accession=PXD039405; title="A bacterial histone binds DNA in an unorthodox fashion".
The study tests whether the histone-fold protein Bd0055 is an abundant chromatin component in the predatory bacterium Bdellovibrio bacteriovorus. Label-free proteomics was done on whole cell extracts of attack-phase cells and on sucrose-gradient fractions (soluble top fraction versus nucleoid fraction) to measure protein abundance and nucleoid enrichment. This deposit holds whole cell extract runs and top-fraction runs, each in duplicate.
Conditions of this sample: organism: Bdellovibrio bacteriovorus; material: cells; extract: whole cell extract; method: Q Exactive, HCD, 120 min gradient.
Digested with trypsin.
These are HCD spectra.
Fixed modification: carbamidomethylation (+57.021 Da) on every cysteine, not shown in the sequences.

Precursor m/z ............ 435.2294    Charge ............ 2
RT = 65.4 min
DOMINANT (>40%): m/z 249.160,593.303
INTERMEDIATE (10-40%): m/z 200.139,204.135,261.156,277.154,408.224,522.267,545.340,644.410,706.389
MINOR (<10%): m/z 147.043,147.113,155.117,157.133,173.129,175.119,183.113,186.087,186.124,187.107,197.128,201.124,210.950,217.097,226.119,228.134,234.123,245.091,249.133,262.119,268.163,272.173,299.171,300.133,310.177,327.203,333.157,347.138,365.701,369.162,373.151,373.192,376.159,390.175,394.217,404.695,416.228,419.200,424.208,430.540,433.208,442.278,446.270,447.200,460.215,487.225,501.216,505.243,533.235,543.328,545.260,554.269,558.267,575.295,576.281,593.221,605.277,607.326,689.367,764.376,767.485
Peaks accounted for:
- y1 +K, 147.113
- y2 +G, 204.135
- y3 +G, 261.156
- y4 +F, 408.224
- y5 +N, 522.267
- y6 +A, 593.303
- y7 +L, 706.389
- b2 +YL, 277.154
- y2-H2O, 186.124
- y2-NH3, 187.107
- y5-NH3, 505.243
- y6-NH3, 576.281
- y7-NH3, 689.367
- a2, 249.160
- AN internal, 186.087
- NF-CO internal, 234.123
- NF internal, 262.119
- LAN internal, 299.171
- ANF internal, 333.157
- NFGG internal, 376.159
- ANFG internal, 390.175
Possible peptides: {"YLANFGGK": 0.99}
Molecular formula: C41H60N10O11
Precursor mass error: -0.1 ppm
Matched intensity: 69%
From protein: Ribonuclease R (rnr, A0A1Z3NC29)
Position in protein: 421-428
Measured neutral mass: 868.444 Da
Residues whose order the peaks leave open: none